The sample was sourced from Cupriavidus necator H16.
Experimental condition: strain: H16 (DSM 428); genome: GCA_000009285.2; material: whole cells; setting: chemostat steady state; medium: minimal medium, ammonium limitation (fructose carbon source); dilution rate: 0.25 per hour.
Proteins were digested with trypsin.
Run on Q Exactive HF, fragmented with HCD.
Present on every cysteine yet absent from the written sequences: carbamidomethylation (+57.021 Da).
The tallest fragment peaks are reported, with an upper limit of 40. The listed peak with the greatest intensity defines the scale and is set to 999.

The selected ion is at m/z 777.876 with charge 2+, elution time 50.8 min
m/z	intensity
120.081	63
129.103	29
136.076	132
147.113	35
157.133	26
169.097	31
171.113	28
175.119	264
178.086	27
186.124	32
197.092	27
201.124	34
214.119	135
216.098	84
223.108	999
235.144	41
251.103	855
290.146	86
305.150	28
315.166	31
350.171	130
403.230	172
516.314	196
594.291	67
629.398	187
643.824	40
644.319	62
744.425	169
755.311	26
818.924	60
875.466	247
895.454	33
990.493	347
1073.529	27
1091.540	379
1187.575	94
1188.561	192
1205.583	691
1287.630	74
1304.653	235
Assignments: 175.119: y1 +R; 290.146: y2 +D; 403.230: y3 +L; 516.314: y4 +I; 629.398: y5 +I; 744.425: y6 +D; 875.466: y7 +M; 990.493: y8 +D; 1091.540: y9 +T; 1205.583: y10 +N; 1304.653: y11 +V; 251.103: b2 +SY; 350.171: b3 +V; 1073.529: y9-H2O; 1187.575: y10-H2O; 1188.561: y10-NH3; 594.291: y10-H2O²⁺; 1287.630: y11-NH3; 643.824: y11-H2O²⁺; 644.319: y11-NH3²⁺; 223.108: a2; 186.124: internal-VN-CO; 214.119: internal-VN; 216.098: internal-NT; 315.166: internal-VNT; 136.076: Imm-Y
Top candidate: SYVNTDMDIILDR
Estimated confidence: secure
PTMs: none | Formula: C66H107N17O24S | Explained intensity: 92% | Cleavages seen: 11 of 12 | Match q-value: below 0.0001 | Protein: ABC-type transporter, periplasmic component: NitT family (H16_A0359, Q0KER1) | Position in protein: 314-326 | Species: Cupriavidus necator | Order not fixed by the main ion series: S1-Y2